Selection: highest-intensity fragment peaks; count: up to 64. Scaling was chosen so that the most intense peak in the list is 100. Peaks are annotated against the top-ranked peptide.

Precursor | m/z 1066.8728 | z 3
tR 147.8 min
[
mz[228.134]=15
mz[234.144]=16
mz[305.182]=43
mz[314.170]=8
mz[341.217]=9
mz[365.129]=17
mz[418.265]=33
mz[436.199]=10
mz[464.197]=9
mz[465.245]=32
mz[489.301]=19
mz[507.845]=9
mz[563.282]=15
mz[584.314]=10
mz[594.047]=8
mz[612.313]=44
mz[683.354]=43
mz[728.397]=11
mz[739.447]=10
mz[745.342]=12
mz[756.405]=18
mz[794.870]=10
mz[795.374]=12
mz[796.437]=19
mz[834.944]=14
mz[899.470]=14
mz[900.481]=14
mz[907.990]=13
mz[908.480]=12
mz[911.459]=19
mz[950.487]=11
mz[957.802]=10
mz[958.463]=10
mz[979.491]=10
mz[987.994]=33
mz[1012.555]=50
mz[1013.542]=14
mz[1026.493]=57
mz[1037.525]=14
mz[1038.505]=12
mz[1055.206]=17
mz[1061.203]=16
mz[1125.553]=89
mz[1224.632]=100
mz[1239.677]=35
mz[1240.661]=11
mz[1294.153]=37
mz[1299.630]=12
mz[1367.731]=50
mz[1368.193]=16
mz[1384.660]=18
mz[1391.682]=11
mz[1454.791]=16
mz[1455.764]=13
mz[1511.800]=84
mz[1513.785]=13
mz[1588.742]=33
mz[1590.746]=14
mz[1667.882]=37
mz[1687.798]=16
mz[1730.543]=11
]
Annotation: internal-NI at 228.13, y2 at 234.14, y3 at 305.18, internal-DVV at 314.17, internal-NIL at 341.22, internal-C[+57.0215]FG at 365.13, y4 at 418.27, internal-VC[+57.0215]FG at 464.20, b4 at 465.25, y5 at 489.30, b10^2+ at 563.28, a5 at 584.31, b5 at 612.31, b6 at 683.35, y7 at 739.45, y15^2+ at 756.41, b14^2+ at 794.87, b14^2+ 13C at 795.37, b7 at 796.44, y8 at 899.47, y8 13C at 900.48, y18^2+ at 907.99, b8 at 911.46, y19-17^2+ at 979.49, y19^2+ at 987.99, y9 at 1012.56, b9 at 1026.49, y20^2+ at 1037.53, parent-17^3+ at 1061.20, b10 at 1125.55, b11 at 1224.63, y11 at 1239.68, y25^2+ at 1294.15, y13 at 1367.73, b12 at 1384.66, y14 at 1454.79, y15 at 1511.80, b14 at 1588.74, y17 at 1667.88, b15 at 1687.80
Match: VLDHFALDDVVC[+57.0215]FGVGSGANILC[+57.0215]HLALASK
Chance of being right: 99%
Competing matches: none found
Modified residues: carbamidomethylation on C12 and carbamidomethylation on C23; Theoretical neutral mass: 3197.6002 Da; Error: -1.1 ppm; Intensity explained: 82%; Source protein: Protein NDRG3 (NEMVEDRAFT_v1g247562, A7SUY2); Protein positions: 108-137; Protein's organism: Nematostella vectensis; Order taken from the database: V1-H4, G18-A19, N20-I21, H24-L25, S29-K30

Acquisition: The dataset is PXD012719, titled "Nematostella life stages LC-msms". The biological material was derived from Nematostella vectensis. The protease here was trypsin. Instrument and fragmentation method: Q Exactive, HCD.